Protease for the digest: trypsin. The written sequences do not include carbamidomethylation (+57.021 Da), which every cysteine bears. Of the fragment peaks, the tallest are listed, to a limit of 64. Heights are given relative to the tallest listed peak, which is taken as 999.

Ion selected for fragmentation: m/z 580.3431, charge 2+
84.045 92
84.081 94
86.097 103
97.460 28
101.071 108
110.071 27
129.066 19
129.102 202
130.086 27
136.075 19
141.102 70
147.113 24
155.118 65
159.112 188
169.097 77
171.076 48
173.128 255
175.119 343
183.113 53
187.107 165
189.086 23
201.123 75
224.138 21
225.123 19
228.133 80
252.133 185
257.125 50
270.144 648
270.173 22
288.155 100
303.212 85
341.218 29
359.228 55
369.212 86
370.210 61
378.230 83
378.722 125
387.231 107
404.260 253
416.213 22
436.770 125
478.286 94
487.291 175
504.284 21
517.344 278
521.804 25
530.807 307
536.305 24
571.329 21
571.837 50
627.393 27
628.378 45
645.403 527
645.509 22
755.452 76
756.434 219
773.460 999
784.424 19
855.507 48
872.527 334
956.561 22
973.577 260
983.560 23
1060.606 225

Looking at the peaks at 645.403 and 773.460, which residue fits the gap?
The gap amounts to 128.057; the matching residue is glutamine (Q) at residue mass 128.059.

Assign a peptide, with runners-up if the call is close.
1) VSTVQQLTKR [99%]

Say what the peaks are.
ion	m/z
imm Q-NH3	84.05
imm K-NH3	84.08
imm L/I	86.10
imm Q	101.07
a(2)+	159.11
b(2)-H2O+	169.10
int. ST-H2O	171.08
int. TV-CO	173.13
y(1)+	175.12
int. TV-H2O	183.11
b(2)+	187.11
int. ST	189.09
int. TV	201.12
int. VQ	228.13
int. QQ	257.13
b(3)-H2O+	270.14
b(3)+	288.16
y(2)+	303.21
b(4)-H2O+	369.21
int. QQL	370.21
y(6)-H2O++	378.23
y(6)-NH3++	378.72
y(3)+	404.26
int. STVQ	416.21
y(7)++	436.77
y(8)-H2O++	478.29
y(8)++	487.29
y(4)+	517.34
y(9)-H2O++	521.80
y(9)++	530.81
y(5)-H2O+	627.39
y(5)-NH3+	628.38
y(5)+	645.40
y(6)-H2O+	755.45
y(6)+	773.46
y(7)-NH3+	855.51
y(7)+	872.53
y(8)+	973.58
y(9)+	1060.61

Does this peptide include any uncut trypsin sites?
Missed cleavages: 1; C-terminal to K9.